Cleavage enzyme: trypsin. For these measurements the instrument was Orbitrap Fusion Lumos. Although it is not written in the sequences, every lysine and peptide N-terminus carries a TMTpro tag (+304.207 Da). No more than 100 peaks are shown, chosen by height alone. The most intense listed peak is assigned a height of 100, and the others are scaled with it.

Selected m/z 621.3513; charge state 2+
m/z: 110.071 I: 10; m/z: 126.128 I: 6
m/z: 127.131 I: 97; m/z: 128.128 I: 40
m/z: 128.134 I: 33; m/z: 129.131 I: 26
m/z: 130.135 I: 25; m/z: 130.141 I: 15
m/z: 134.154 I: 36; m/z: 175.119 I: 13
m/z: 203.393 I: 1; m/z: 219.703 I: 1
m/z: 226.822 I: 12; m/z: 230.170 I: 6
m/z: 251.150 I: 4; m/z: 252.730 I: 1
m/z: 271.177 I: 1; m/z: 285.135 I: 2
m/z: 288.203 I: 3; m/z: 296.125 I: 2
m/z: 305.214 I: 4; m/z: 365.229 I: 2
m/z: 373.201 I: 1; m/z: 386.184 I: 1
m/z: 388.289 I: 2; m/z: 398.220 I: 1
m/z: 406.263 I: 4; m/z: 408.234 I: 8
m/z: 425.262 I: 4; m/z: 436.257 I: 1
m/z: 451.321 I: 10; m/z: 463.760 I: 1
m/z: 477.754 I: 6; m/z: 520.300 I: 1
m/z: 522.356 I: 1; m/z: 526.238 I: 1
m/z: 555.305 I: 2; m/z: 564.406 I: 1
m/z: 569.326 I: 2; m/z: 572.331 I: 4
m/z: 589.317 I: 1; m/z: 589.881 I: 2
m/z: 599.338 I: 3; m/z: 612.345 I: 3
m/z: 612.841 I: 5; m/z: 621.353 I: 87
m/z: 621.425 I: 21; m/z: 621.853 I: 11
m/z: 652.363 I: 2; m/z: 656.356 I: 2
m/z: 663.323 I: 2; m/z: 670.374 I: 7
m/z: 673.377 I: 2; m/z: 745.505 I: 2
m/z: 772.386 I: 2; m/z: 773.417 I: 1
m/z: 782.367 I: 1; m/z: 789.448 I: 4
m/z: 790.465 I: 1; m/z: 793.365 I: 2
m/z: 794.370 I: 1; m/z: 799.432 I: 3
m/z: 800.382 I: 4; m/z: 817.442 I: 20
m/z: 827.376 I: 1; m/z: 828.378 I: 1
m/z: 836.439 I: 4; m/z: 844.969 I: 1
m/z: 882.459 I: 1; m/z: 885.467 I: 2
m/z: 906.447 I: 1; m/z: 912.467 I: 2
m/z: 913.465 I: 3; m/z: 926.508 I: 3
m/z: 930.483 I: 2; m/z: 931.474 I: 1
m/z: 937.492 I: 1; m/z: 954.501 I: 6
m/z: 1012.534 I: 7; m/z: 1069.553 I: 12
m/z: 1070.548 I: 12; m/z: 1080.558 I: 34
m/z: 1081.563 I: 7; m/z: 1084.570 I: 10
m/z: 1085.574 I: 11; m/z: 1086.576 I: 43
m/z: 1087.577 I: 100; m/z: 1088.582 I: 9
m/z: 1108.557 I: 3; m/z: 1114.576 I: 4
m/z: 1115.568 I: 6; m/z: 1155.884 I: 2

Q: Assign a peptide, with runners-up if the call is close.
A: TYTFHLR (prob. 99%)

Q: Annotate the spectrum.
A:
mz,ion
110.071,immonium H
126.128,tag reporter
127.131,tag reporter
128.128,tag reporter
128.134,tag reporter
129.131,tag reporter
130.135,tag reporter
130.141,tag reporter
134.154,tag reporter
175.119,y1
271.177,y2-17
288.203,y2
305.214,whole tag
386.184,int. TFH
398.220,int. FHL
406.263,b1
408.234,y3-17
425.262,y3
477.754,b5^2
555.305,y4-17
569.326,b2
572.331,y4
612.345,parent-18^2
612.841,parent-17^2
621.353,parent^2
621.853,parent^2 isotope
652.363,b3-18
656.356,y5-17
670.374,b3
673.377,y5
789.448,a4
799.432,b4-18
817.442,b4
836.439,y6
926.508,a5
954.501,b5

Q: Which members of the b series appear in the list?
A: b1, b2, b3, b4 and b5.